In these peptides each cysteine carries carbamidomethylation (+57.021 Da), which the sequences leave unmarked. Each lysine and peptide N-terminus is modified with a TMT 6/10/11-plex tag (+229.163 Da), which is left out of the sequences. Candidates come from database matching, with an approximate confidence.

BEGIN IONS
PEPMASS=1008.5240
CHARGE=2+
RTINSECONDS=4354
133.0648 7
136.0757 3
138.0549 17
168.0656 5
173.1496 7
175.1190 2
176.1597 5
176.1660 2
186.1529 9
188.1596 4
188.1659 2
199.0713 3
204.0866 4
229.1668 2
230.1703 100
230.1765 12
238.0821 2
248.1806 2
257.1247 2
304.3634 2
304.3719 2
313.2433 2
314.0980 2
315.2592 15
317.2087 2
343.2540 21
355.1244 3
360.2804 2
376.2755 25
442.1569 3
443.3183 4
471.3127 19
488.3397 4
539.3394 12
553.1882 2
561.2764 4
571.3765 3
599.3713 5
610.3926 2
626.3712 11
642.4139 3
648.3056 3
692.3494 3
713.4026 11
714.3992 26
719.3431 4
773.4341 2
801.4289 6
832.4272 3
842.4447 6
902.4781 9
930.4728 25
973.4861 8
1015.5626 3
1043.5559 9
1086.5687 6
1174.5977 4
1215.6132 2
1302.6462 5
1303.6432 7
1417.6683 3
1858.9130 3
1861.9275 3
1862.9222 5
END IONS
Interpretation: LQQDSEIMESSYK
ID confidence: 99%
Close rivals: none close
Mods: only the fixed ones; Chemical formula: C81[13C]8H144N18[15N]2O30S; Precursor mass error: +2.4 ppm; Protein: GPI-anchor transamidase (PIGK, Q92643); Observed mass: 2015.033 Da; Stretches of unproven order: none
Annotation: 376.2755 = y1, 539.3394 = y2, 626.3712 = y3, 713.4026 = y4, 842.4447 = y5, 973.4861 = y6, 1086.5687 = y7, 1215.6132 = y8, 1302.6462 = y9, 1417.6683 = y10, 343.2540 = b1, 471.3127 = b2, 599.3713 = b3, 714.3992 = b4, 801.4289 = b5, 930.4728 = b6, 1043.5559 = b7, 1174.5977 = b8, 1303.6432 = b9, 315.2592 = a1, 443.3183 = a2, 571.3765 = a3, 773.4341 = a5, 902.4781 = a6, 1015.5626 = a7, 257.1247 = internal QQ, 136.0757 = imm(Y), 230.1703 = cleaved tag

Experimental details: Sample species: Homo sapiens. Recorded for this sample: run type: fraction series; material: cells; fraction: 3. Protease for the digest: trypsin. MS/MS on Q Exactive HF, fragmentation by HCD.